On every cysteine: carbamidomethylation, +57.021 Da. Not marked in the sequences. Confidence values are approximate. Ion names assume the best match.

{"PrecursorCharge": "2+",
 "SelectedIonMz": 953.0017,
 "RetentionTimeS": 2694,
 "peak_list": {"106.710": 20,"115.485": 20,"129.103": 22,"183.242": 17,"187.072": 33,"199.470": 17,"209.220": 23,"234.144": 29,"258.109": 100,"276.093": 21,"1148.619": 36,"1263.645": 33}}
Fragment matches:
m/z 234.144: y2 +SK
m/z 1148.619: y11
m/z 1263.645: y12 +D
m/z 187.072: b2 +GE
m/z 258.109: b3 +A
m/z 129.103: y1-18
Likeliest peptide: GEALSALDSKANNLSSLSK (prob. 0.90)
Modified residues: none; Chemical formula: C79H137N23O31; Theoretical neutral mass: 1903.9851 Da; Backbone bonds with an ion: 5 of 18; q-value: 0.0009; Protein match: Vesicle-trafficking protein SEC22b (SEC22B, O75396); Residues: 160-178; Protein's organism: Homo sapiens

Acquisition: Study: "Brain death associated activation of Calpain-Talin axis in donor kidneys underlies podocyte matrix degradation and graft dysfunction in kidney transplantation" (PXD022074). Taxon: Homo sapiens. Recorded for this sample: run type: fraction series; material: kidney cortex biopsy, pooled; fraction: gel slice 20. Proteolysis: trypsin. Acquired on Q Exactive HF.